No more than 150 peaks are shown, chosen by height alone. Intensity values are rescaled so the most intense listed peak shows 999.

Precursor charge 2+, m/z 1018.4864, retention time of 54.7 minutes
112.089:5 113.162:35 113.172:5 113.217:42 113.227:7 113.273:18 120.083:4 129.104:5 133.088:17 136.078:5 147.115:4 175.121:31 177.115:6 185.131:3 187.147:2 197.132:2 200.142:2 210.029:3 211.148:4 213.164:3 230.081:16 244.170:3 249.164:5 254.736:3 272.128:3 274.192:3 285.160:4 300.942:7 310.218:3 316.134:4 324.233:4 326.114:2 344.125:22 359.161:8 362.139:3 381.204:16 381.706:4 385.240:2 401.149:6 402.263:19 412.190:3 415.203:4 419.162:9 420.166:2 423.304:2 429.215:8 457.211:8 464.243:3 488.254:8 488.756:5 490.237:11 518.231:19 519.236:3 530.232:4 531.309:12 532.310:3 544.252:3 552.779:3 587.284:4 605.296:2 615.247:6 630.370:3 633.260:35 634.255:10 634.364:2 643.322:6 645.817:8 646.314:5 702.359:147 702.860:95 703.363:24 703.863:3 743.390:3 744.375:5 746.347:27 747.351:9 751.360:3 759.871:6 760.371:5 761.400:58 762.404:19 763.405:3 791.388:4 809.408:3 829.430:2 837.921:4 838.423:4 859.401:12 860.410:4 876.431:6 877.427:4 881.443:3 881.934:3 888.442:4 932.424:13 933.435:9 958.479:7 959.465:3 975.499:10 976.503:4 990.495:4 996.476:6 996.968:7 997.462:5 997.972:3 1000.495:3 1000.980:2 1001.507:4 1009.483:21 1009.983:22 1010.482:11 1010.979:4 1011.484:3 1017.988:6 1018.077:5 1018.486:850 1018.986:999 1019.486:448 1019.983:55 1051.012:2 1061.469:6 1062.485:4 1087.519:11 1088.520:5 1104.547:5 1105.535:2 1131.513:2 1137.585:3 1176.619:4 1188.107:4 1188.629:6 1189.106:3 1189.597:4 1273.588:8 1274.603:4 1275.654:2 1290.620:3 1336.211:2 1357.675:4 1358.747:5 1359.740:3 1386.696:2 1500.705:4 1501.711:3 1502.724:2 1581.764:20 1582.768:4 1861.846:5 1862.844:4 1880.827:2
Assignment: (-17.03)-QYSGVDLWEVDTEEARR (0.99)
Modifications: cyclisation to pyroglutamate on the N-terminus; Molecular formula: C88H130N24O32; Protein match: Lysine--tRNA ligase (lysS, A0A291BXU3); Position in protein: 337-353; Protein's organism: Brochothrix thermosphacta; Order not fixed by the main ion series: Q1-Y2, T12-E13, A15-R16
Explained peaks:
- 175.121: y1
- 402.263: y3
- 531.309: y4
- 761.400: y6
- 876.431: y7
- 975.499: y8
- 488.254: y8(2+)
- 1104.547: y9
- 552.779: y9(2+)
- 1290.620: y10
- 645.817: y10(2+)
- 702.359: y11(2+)
- 759.871: y12(2+)
- 809.408: y13(2+)
- 837.921: y14(2+)
- 881.443: y15(2+)
- 362.139: b3
- 419.162: b4
- 518.231: b5
- 633.260: b6
- 746.347: b7
- 932.424: b8
- 1061.469: b9
- 1861.846: b16
- 385.240: y3-NH3
- 643.322: y5-NH3
- 743.390: y6-H2O
- 744.375: y6-NH3
- 859.401: y7-NH3
- 958.479: y8-NH3
- 1087.519: y9-NH3
- 1273.588: y10-NH3
- 1386.696: y11-NH3
- 751.360: y12-NH3(2+)
- 344.125: b3-H2O
- 401.149: b4-H2O
- 615.247: b6-H2O
- 490.237: a5
- 1009.483: parent-H2O(2+)
- 1018.486: parent(2+)
- 272.128: internal GVD
- 316.134: internal WE
- 359.161: internal SGVD
- 415.203: internal DLW
- 530.232: internal WEVD
- 544.252: internal DLWE
- 112.089: Imm-R-NH3
- 136.078: Imm-Y
- 420.166: b4+i
- 488.756: y8(2+)+i
- 519.236: b5+i
- 532.310: y4+i
- 646.314: y10(2+)+i
- 702.860: y11(2+)+i
- 703.363: y11(2+)+2i
- 703.863: y11(2+)+3i
- 747.351: b7+i
- 760.371: y12(2+)+i
- 762.404: y6+i
- 763.405: y6+2i
- 838.423: y14(2+)+i
- 860.410: y7-NH3+i
- 877.427: y7+i
- 933.435: b8+i
- 976.503: y8+i
- 1009.983: parent-H2O(2+)+i
- 1010.482: parent-H2O(2+)+2i
- 1010.979: parent-H2O(2+)+3i
- 1018.986: parent(2+)+i
- 1019.486: parent(2+)+2i
- 1019.983: parent(2+)+3i
- 1088.520: y9-NH3+i
- 1862.844: b16+i

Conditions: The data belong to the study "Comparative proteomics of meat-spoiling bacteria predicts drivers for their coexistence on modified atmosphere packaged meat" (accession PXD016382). Experimental condition: material: bacterial cells; medium: meat simulation medium; time: exponential growth phase. The digestion used trypsin. Acquisition details: instrument Q Exactive HF-X, fragmentation HCD.